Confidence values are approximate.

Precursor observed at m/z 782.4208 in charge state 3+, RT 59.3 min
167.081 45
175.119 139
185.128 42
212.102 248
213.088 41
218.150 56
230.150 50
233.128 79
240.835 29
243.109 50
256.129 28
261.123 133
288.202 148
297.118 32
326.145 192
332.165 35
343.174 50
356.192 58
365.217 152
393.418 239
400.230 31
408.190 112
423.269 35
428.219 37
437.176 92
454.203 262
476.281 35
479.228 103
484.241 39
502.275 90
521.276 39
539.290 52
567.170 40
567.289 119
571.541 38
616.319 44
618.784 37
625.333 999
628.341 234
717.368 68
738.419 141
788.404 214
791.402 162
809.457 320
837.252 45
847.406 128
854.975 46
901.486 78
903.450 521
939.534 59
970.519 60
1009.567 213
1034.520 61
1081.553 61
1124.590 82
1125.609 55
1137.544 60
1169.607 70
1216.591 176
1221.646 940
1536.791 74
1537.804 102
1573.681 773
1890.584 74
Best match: LAPNNQIGSTKPDSLALPYFAK
Estimated probability: 0.90
Alternative assignments: -
Modifications: none | Elemental formula: C107H169N27O32 | Mass error: -0.9 ppm | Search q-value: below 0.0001 | Order not fixed by the main ion series: L1-A2, P3-G8, S9-K11, S14-L15, P18-Y19, A21-K22
Marked peaks: 185.128 (b2) | 218.150 (y2) | 256.129 (y4-NH3++) | 326.145 (internal-PNN) | 356.192 (internal-NQI) | 365.217 (y3) | 408.190 (internal-PYF) | 454.203 (internal-PNNQ) | 479.228 (internal-PYFA) | 484.241 (internal-PDSLA) | 521.276 (internal-LPYF) | 567.289 (internal-PNNQI) | 625.333 (y5) | 738.419 (y6) | 791.402 (b8-NH3) | 809.457 (y7) | 1009.567 (y9) | 1124.590 (b11) | 1221.646 (b12) | 1536.791 (b15) | 1537.804 (y14)

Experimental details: Source species: Schistosoma mansoni. The sample: material: esophageal fragment of adult worm; time: adult, 45 days after mouse infection. Proteolytic enzyme: trypsin. Acquisition instrument: Q Exactive HF.